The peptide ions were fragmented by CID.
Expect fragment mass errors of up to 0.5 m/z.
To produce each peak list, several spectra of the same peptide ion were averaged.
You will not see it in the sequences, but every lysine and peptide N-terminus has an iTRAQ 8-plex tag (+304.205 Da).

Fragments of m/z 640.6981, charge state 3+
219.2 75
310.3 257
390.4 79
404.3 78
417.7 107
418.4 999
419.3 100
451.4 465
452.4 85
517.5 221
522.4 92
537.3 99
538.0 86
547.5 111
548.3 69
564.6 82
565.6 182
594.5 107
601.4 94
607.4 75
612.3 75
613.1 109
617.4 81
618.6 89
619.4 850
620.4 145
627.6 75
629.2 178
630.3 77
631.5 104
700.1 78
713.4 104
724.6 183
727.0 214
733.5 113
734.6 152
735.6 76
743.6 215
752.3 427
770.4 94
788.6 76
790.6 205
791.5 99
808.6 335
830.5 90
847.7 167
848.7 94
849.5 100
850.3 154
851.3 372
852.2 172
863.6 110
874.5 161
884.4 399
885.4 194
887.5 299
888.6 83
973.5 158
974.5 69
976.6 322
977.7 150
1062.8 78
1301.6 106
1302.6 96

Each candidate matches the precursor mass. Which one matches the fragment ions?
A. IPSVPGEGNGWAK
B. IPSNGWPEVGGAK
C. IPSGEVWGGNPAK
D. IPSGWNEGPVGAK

IPSGEVWGGNPAK (C). Matched b and y ions: 4 for A, 5 for B, 14 for C and 6 for D.

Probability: 0.99
Fragment assignments: 310.3 (y3(2+)), 390.4 (a1), 418.4 (b1), 419.3 (b1 isotope), 451.4 (y1), 452.4 (y1 isotope), 517.5 (y7(2+)), 522.4 (y2), 537.3 (b7(2+)), 594.5 (b9(2+)), 601.4 (y3-H2O), 619.4 (y3), 620.4 (y3 isotope), 631.5 (y9(2+)), 700.1 (b11(2+)), 733.5 (y4), 752.3 (y12(2+)), 770.4 (b5-H2O), 788.6 (b5), 790.6 (y5), 791.5 (y5 isotope), 830.5 (y6-NH3), 847.7 (y6), 848.7 (y6 isotope), 887.5 (b6), 888.6 (b6 isotope)